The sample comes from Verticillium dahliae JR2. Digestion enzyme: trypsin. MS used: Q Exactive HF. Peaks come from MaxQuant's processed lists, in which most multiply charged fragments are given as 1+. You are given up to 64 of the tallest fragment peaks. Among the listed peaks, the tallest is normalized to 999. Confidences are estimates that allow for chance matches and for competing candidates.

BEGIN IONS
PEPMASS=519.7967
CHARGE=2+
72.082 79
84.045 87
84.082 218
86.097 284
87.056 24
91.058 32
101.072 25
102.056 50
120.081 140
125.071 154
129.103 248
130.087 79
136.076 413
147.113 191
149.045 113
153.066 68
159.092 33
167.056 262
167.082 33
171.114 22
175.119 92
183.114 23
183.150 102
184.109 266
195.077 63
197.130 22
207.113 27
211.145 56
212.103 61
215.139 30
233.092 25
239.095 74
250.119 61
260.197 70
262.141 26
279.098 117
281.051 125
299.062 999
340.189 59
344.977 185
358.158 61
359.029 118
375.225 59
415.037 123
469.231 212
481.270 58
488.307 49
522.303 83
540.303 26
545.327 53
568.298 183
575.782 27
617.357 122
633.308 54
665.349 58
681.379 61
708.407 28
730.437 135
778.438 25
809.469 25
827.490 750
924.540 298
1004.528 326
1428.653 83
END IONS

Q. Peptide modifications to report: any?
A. No modification to report.

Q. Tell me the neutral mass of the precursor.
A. Mass (neutral) 1037.579 Da, computed as (m/z − 1.00728) × 2.

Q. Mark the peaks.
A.
y1 +K	147.11
y2 +I	260.20
y4 +EV	488.31
y5 +E	617.36
y6 +I	730.44
y7 +P	827.49
y8 +P	924.54
b2 +NP	212.10
y1-H2O	129.10
y1-NH3	130.09
y7-H2O	809.47
b2-NH3	195.08
a1	87.06
a2	184.11
int. PIE	340.19
int. PIEE	469.23
int. PIEEV	568.30
int. PPIEEV	665.35
int. PIEEVI	681.38
imm. V	72.08
imm. E-H2O	84.05
imm. K-NH3	84.08
imm. L/I	86.10
imm. E	102.06

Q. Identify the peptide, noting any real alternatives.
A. NPPIEEVIK, probability 0.99

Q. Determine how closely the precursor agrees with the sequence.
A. Calculated m/z: 519.7951; error: +3.0 ppm.

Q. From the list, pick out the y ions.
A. y1, y2, y4, y5, y6, y7 and y8.

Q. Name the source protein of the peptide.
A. Importin subunit alpha (BJF96_g5895, A0A2J8C101), residues 114 to 122.